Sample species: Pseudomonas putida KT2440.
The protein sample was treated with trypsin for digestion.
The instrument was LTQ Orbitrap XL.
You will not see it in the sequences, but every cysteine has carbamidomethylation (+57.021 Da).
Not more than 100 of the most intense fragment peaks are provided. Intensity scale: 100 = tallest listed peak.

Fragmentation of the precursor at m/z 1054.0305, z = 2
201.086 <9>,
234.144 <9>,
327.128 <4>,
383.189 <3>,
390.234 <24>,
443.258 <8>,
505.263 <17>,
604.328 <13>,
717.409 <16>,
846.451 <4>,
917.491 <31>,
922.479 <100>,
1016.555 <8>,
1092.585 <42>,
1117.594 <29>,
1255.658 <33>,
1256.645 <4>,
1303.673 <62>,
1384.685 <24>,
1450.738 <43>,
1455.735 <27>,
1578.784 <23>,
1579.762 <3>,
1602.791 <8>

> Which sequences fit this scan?
EALSQQFGETVAELVDGVSK
Certainty: 99%

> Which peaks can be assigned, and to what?
- y2 +SK, 234.144
- y4 +GV, 390.234
- y5 +D, 505.263
- y6 +V, 604.328
- y7 +L, 717.409
- y8 +E, 846.451
- y9 +A, 917.491
- y10 +V, 1016.555
- y11 +T, 1117.594
- y13 +GE, 1303.673
- y14 +F, 1450.738
- y15 +Q, 1578.784
- b2 +EA, 201.086
- b15, 1602.791
- b4-H2O, 383.189

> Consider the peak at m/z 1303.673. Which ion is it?
The ion observed at m/z 1303.673 is y13. It represents the last 13 residues (GETVAELVDGVSK), charge 1+.

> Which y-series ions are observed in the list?
y2, y4, y5, y6, y7, y8, y9, y10, y11, y13, y14 and y15.

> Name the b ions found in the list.
b2 and b15.